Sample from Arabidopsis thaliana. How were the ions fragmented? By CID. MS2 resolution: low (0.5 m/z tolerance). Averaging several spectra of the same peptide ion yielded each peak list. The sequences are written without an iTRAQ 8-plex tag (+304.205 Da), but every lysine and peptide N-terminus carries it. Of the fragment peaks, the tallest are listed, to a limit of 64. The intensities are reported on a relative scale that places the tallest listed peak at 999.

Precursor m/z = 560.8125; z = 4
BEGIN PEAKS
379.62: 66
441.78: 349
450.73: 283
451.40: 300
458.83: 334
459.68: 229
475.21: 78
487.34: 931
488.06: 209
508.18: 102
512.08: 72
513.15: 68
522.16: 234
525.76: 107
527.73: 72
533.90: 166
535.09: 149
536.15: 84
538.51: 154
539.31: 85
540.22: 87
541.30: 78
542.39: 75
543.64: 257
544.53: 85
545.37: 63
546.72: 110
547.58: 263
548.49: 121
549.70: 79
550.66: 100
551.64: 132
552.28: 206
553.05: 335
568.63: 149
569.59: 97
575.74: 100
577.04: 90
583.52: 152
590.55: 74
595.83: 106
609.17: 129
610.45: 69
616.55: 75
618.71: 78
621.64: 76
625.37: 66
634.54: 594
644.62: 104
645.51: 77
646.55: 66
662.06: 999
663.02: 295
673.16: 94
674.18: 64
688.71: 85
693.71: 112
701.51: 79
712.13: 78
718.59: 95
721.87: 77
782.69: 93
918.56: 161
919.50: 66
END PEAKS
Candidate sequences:
* STPQSIWYGPDRPK - 99%
PTMs: only the fixed ones; Formula: C88[13C]14H158N26[15N]2O28; Calculated mass: 2239.2211 Da; Bonds covered: 6 of 13; Residues the ladder does not order: S1-P3, Q4-I6, P10-P13
Explained peaks:
- y1, 451.40
- y5(2+), 458.83
- y6(2+), 487.34
- y8(2+), 662.06
- y8(3+), 441.78
- b3, 590.55
- b6, 918.56
- b7(2+), 553.05
- b8(2+), 634.54
- b4-NH3, 701.51
- y9(2+) or b4, 718.59
- b6 M+1, 919.50